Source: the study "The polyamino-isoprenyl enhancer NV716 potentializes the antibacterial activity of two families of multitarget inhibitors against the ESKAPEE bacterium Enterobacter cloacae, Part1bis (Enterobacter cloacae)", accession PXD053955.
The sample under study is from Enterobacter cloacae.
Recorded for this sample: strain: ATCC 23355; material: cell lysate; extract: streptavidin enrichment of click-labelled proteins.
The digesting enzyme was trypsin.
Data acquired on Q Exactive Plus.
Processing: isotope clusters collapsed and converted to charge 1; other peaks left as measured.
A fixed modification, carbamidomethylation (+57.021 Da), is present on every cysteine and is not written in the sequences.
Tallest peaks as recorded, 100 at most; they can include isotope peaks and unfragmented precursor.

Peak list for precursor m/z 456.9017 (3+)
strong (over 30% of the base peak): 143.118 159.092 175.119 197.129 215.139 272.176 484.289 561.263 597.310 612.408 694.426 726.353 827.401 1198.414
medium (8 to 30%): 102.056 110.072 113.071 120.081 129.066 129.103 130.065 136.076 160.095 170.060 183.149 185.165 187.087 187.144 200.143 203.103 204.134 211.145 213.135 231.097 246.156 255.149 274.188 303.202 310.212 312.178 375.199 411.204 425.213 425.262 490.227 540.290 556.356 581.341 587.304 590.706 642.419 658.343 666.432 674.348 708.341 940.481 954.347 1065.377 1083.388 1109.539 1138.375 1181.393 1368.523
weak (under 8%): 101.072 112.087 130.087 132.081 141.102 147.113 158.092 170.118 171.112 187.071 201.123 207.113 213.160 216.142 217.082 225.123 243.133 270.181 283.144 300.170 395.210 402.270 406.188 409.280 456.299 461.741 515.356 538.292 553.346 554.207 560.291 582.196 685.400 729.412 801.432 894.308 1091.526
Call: EIWLTEGDIHR
Conf.: 99%
Modifications: none | Elemental formula: C61H93N17O19 | Calculated monoisotopic mass: 1367.6834 Da | Error: -0.1 ppm | Explained intensity: 37% | Bond coverage: 9 of 10 | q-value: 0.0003 | Organism: Enterobacter cloacae | Neutral mass: 1367.683 Da | Order taken from the database: E1-I2
Marked peaks: 159.092 imm(W); 827.401 y7; 597.310 y5; 215.139 a2; 175.119 y1; 726.353 y6; 708.341 y6-H2O; 1109.539 y9-NH3; 425.262 y3; 312.178 y2; 940.481 y8; 411.204 b3-H2O; 102.056 a1; 110.072 imm(H); 213.135 y3^2; 160.095 imm(W) 13C; 540.290 y4; 243.133 b2; 112.087 imm(R-NH3); 158.092 y1-NH3; 216.142 a2 13C; 461.741 y8-H2O^2; 225.123 b2-H2O